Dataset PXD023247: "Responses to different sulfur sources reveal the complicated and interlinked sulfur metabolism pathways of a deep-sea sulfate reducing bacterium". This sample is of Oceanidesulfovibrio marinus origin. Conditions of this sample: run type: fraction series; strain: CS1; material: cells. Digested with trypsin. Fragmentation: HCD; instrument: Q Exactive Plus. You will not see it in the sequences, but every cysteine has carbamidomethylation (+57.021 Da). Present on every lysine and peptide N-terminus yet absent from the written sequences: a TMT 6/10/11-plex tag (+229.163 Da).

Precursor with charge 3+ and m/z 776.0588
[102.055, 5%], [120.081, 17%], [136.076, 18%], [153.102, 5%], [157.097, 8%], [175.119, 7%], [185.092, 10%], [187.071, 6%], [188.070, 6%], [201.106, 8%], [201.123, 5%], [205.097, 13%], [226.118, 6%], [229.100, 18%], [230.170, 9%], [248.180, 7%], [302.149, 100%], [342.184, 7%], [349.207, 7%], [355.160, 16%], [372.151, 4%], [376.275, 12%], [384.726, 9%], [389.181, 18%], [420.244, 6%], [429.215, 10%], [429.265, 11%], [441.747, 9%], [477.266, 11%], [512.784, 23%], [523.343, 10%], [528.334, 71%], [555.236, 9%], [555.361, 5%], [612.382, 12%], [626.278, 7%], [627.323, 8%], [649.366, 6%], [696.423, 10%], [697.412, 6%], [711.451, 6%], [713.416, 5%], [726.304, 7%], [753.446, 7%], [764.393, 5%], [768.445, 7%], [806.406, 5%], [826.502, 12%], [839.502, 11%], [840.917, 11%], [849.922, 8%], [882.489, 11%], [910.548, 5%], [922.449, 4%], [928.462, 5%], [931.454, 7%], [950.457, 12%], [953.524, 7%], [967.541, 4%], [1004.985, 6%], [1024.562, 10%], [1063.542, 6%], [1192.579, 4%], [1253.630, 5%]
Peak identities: 205.097 is y1, 302.149 is y2, 389.181 is y3, 429.265 is b2, 528.334 is b3, 696.423 is b5, 753.446 is b6, 882.489 is b7, 953.524 is b8, 1024.562 is b9, 1253.630 is b11, 226.118 is internal PAG, 342.184 is internal PMI, 355.160 is internal PAGE, 372.151 is internal AAND, 429.215 is internal PMIS, 102.055 is imm(E), 230.170 is whole tag
Putative IDs:
#1 QAVPAGEAANDLETPMISPW 99%
Modified residues: only the fixed ones; Chemical formula: C100[13C]4H161N24[15N]O33S; Theoretical neutral mass: 2325.1514 Da; Matched intensity: 45%; Bond coverage: 11 of 19; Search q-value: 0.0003; Source protein: ABC transporter substrate-binding protein (DQK91_13695, A0A6P1ZF97); Species: Oceanidesulfovibrio marinus; Measured neutral mass: 2325.155 Da; Peptide ends: one end was not made by the enzyme; Order not shown by the fragments: Q1-A2, P4-A5, N10-D11, L12-I17